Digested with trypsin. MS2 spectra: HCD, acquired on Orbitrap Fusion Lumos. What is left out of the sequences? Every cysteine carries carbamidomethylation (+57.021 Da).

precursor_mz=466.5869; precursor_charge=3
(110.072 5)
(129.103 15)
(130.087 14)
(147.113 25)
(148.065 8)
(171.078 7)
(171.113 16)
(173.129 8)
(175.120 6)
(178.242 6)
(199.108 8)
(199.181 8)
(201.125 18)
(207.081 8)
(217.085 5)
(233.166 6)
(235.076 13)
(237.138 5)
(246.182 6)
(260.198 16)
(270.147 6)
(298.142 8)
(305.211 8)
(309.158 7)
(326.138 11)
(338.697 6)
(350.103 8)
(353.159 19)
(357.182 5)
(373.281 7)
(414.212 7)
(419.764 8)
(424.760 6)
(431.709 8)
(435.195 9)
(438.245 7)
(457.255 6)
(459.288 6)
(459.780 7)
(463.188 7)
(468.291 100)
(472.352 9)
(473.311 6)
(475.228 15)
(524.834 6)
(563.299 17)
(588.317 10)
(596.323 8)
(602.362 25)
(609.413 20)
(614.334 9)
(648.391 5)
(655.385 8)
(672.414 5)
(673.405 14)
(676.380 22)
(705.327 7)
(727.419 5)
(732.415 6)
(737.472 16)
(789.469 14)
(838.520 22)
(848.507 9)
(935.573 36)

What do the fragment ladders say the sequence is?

A neutral mass of 1396.739 Da follows from the precursor at m/z 466.5869 with charge 3+.

y ions in order from the C-terminus, measured from water plus a proton (19.018):
y1 147.113: +128.095 = K
y2 260.198: +113.085 = L/I
y3 373.281: +113.083 = L/I
y4 472.352: +99.071 = V
y5 609.413: +137.061 = H
y6 737.472: +128.059 = Q
y7 838.520: +101.048 = T
y8 935.573: +97.053 = P
From the final y ion to the whole peptide (MH+): 462.17 = an unassigned stretch

Reading the b ions from the N-terminus, with a proton (1.007) as the start:
b2 235.076: +234.069 = a mass that would fit M(+15.99) + S
b3 350.103: +115.027 = D
b4 463.188: +113.085 = L/I

So far the sequence reads [234.069 Da]DLPTQHVLLK, with masses in place of the unread parts. Read L as L or I.

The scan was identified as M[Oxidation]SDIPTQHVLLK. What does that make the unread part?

M[Oxidation]S accounts for the 234.069 gap (calc. 234.067).
The whole peptide comes to 1396.738 Da, against 1396.739 measured.

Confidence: 0.99
Peak annotations: 468.291 (y8++), 935.573 (y8), 147.113 (y1), 838.520 (y7), 676.380 (internal PTQHVL), 609.413 (y5), 563.299 (internal PTQHV), 260.198 (y2), 737.472 (y6), 171.113 (internal PT-CO), 129.103 (y1-H2O), 130.087 (y1-NH3), 235.076 (b2), 472.352 (y4), 435.195 (a4), 419.764 (y7++), 207.081 (a2), 350.103 (b3), 199.108 (internal PT), 305.211 (y5++), 459.780 (y8-NH3++), 373.281 (y3), 171.078 (b2-CH4SO), 463.188 (b4), 524.834 (y9++), 459.288 (y8-H2O++), 110.072 (imm. H), 237.138 (internal HV)
Likely co-fragmented peptide: REQISLATQVVR, 3+, precursor 467.27. Ions: 175.120 (y1), 414.212 (b3), 602.362 (y5), 673.405 (y6), 727.419 (b6)